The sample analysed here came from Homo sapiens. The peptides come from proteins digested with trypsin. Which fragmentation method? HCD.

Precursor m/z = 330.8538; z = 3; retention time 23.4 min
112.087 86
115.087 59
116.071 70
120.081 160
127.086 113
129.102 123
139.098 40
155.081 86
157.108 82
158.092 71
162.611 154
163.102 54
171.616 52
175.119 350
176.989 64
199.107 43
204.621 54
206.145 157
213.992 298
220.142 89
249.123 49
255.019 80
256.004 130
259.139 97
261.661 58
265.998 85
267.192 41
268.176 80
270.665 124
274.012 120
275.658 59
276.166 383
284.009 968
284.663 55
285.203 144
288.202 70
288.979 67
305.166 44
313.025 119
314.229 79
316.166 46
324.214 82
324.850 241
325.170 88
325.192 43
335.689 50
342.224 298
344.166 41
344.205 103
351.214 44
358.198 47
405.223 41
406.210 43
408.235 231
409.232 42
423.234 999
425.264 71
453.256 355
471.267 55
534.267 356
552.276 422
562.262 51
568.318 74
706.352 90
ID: RKGPEFTR
ID confidence: near certain, 99%
Chemical formula: C43H71N15O12 | Precursor error: -1.1 ppm | Explained intensity: 57% | Backbone bonds with an ion: 6 of 7 | From protein: Regulation of nuclear pre-mRNA domain-containing protein 1B (RPRD1B, Q9NQG5) | Observed mass: 989.540 Da | Order not shown by the fragments: R1-K2
Marked peaks:
423.234 → y3+
552.276 → y4+
276.166 → y2+
534.267 → y4-H2O+
175.119 → y1+
342.224 → b3+
324.850 → precursor-H2O+++
120.081 → immonium F
162.611 → b3-H2O++
285.203 → b2+
127.086 → internal-GP-CO
259.139 → y2-NH3+
706.352 → y6+
220.142 → b4++
325.170 → y5++
112.087 → immonium R-NH3
155.081 → internal-GP
324.214 → b3-H2O+
157.108 → y1-H2O+
268.176 → b2-NH3+
314.229 → a3+
568.318 → b5+
158.092 → y1-NH3+
275.658 → b5-H2O++
284.663 → b5++
163.102 → b3-NH3++
171.616 → b3++
249.123 → internal-FT
358.198 → b6++
316.166 → y5-H2O++
406.210 → y3-NH3+
267.192 → b2-H2O+
405.223 → y3-H2O+